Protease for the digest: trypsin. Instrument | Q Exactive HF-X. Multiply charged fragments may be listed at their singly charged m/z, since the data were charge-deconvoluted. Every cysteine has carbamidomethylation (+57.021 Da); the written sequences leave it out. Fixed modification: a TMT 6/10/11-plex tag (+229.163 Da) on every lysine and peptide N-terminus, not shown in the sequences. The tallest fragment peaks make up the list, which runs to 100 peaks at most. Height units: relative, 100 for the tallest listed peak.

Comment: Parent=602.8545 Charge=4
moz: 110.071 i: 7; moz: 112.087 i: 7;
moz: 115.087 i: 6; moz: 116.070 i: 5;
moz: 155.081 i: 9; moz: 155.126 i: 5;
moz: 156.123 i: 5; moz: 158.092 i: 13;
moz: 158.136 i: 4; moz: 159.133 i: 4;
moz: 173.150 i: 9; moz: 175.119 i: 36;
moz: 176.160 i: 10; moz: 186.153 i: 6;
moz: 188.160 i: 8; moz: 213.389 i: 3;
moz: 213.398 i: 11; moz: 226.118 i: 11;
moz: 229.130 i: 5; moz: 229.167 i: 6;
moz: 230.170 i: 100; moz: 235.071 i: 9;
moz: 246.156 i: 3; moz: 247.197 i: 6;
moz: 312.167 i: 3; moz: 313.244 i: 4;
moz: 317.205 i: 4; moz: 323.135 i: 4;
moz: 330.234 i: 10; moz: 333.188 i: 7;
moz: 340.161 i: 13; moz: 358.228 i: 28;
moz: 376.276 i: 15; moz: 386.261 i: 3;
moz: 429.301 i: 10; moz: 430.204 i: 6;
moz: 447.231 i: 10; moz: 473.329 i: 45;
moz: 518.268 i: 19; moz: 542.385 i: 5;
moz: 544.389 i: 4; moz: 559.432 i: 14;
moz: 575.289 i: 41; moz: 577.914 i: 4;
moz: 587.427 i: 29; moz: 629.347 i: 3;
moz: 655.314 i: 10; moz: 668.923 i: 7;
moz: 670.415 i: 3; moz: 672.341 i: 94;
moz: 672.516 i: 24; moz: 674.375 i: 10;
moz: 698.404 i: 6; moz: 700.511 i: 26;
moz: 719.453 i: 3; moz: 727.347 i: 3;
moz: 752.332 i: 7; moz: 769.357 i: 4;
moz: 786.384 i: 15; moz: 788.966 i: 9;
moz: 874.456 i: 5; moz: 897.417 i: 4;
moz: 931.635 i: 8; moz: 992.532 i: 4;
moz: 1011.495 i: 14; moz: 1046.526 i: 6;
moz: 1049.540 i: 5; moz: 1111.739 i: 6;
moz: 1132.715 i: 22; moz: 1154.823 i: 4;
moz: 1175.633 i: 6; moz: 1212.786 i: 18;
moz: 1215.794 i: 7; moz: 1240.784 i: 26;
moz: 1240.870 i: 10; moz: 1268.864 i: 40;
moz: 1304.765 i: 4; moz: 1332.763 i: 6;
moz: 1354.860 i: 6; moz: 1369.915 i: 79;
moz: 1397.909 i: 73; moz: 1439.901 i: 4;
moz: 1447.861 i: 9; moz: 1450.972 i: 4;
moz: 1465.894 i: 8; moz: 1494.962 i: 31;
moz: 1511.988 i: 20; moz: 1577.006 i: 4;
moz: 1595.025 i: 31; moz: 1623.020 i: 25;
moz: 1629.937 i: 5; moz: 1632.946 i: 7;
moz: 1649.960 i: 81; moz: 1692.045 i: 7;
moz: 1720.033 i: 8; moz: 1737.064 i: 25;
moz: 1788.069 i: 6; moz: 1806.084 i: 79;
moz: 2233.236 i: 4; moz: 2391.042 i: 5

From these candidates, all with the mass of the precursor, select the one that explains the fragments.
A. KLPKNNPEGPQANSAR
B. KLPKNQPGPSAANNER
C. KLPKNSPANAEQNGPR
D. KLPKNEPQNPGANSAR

D.

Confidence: 99%
Labelled peaks: {"Imm-R-NH3": 112.087, "y1-NH3": 158.092, "y1": 175.119, "int. PGA": 226.118, "y2-NH3": 229.130, "whole tag": 230.170, "y2": 246.156, "y3": 333.188, "int. PQN": 340.161, "y4-NH3": 430.204, "y4": 447.231, "y5": 518.268, "a1": 559.432, "y6": 575.289, "b4²⁺": 577.914, "b1": 587.427, "y7-NH3": 655.314, "y7": 672.341, "a2": 672.516, "int. PKNE": 698.404, "b2": 700.511, "y8-NH3": 769.357, "y8": 786.384, "y9-NH3": 897.417, "y10": 1011.495, "b4": 1154.823, "a5": 1240.870, "b5": 1268.864, "a6": 1369.915, "b6": 1397.909, "b7": 1494.962, "a8": 1595.025, "b8": 1623.020, "b9-NH3": 1720.033, "b9": 1737.064}